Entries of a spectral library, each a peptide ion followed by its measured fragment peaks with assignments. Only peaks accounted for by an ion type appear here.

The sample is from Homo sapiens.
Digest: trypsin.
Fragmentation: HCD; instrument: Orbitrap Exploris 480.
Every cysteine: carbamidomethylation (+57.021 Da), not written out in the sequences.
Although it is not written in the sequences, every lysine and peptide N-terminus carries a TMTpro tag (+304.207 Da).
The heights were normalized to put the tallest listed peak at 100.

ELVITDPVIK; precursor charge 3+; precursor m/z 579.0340
> 305.215 46 (cleaved tag)
> 380.766 5 (y4²⁺)
> 434.257 26 (b1)
> 451.320 100 (y1)
> 547.340 54 (b2)
> 564.404 62 (y2)
> 618.416 10 (a3)
> 646.410 92 (b3)
> 663.472 12 (y3)
> 759.492 16 (b4)
> 760.530 15 (y4)
> 975.570 23 (b6)
Match confidence: 99%

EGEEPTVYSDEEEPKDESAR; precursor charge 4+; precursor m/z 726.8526
> 136.076 42 (Y immonium)
> 171.113 13 (PT-CO internal)
> 175.119 10 (y1)
> 181.097 28 (PT-H2O internal)
> 199.108 11 (PT internal)
> 223.108 3 (y4-NH3²⁺)
> 305.214 8 (cleaved tag)
> 333.188 8 (y3)
> 434.257 14 (b1)
> 462.230 24 (y4)
> 491.278 12 (b2)
> 553.810 24 (y7²⁺)
> 577.258 4 (y5)
> 592.326 8 (a3)
> 618.332 6 (y8²⁺)
> 620.321 43 (b3)
> 645.388 3 (PKD internal)
> 682.853 8 (y9²⁺)
> 721.369 17 (a4)
> 731.353 4 (b4-H2O)
> 738.368 4 (y10-H2O²⁺)
> 747.374 12 (y10²⁺)
> 749.363 100 (b4)
> 804.887 11 (y11²⁺)
> 848.403 27 (y12²⁺)
> 920.929 4 (y13-H2O²⁺)
> 929.453 27 (b6-H2O)
> 929.934 28 (y13²⁺)
> 947.464 16 (b6)
> 979.469 5 (y14²⁺)
> 1046.528 5 (b7)
> 1106.613 8 (y7)
> 1296.625 4 (b9)
> 1297.629 5 (b9 isotope)
Match confidence: 99%